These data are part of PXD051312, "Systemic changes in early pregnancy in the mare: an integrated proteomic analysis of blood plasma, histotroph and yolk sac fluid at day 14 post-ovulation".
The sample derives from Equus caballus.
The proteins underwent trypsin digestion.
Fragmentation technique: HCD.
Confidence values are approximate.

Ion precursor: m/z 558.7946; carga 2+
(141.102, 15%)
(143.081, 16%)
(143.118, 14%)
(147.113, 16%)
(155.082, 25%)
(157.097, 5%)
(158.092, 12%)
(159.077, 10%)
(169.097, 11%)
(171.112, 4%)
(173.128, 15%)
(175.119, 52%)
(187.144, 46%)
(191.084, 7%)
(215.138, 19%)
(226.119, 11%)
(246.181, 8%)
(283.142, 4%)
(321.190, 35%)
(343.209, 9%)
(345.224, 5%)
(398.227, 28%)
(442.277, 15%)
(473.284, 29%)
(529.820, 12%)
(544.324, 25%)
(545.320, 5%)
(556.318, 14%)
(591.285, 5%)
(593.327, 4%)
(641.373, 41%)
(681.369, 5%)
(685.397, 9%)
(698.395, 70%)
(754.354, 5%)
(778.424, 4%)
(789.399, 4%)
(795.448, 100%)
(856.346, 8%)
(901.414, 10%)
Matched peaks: y9 795.45 | y8 698.40 | y1 175.12 | y7 641.37 | y7++ 321.19 | y5 473.28 | y9++ 398.23 | int(PG) 155.08 | y6 544.32 | int(PA-CO) 141.10 | int(GI-CO) 143.12 | y1-NH3 158.09 | int(PA) 169.10 | int(GPA) 226.12 | b2 159.08 | y3 345.22 | y8-NH3 681.37 | b9-H2O 754.35 | y9-NH3 778.42 | int(GI) 171.11 | int(GPAG) 283.14
Likeliest peptide: SAYPGPAGAGIR 0.99
Modifications: none
Chemical formula: C49H77N15O15
Monoisotopic mass: 1115.5724 Da
Error: +2.0 ppm
Matched intensity: 69%
Bond coverage: 8 of 11
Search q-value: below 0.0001